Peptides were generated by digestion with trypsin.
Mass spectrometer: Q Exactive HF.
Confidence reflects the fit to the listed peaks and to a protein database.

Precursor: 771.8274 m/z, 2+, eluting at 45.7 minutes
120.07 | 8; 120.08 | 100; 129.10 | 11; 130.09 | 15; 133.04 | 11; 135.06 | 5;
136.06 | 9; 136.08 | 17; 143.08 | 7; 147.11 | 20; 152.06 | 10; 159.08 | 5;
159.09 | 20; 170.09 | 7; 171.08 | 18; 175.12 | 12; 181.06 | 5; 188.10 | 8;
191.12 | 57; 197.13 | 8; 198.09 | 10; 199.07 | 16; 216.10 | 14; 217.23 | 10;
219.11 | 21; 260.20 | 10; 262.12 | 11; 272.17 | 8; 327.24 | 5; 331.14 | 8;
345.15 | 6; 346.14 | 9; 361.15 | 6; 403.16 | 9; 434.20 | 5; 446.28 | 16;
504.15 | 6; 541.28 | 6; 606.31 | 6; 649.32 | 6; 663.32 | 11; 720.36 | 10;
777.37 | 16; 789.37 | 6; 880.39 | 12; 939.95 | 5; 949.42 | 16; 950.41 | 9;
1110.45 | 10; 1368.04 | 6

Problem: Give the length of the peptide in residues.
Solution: A total of 13 residues.

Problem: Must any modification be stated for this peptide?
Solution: Yes. On the peptide: carbamidomethylation on C5 and carbamidomethylation on C10.

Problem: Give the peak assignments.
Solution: 147.11 (y1); 260.20 (y2); 446.28 (y3); 606.31 (y4); 663.32 (y5); 777.37 (y6); 949.42 (y8); 219.11 (b2); 434.20 (b4); 129.10 (y1-H2O); 130.09 (y1-NH3); 191.12 (a2); 188.10 (NT-CO internal); 198.09 (NT-H2O internal); 216.10 (NT internal); 262.12 (FN internal); 120.08 (imm. F); 133.04 (imm. C(cam)); 159.09 (imm. W)

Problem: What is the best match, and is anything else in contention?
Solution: AFNTC[Carbamidomethyl]GDNGC[Carbamidomethyl]WLK (99%)

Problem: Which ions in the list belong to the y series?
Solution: y1, y2, y3, y4, y5, y6 and y8.

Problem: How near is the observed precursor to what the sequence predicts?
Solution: That is an error of +0.7 ppm, since the calculated m/z is 771.8268.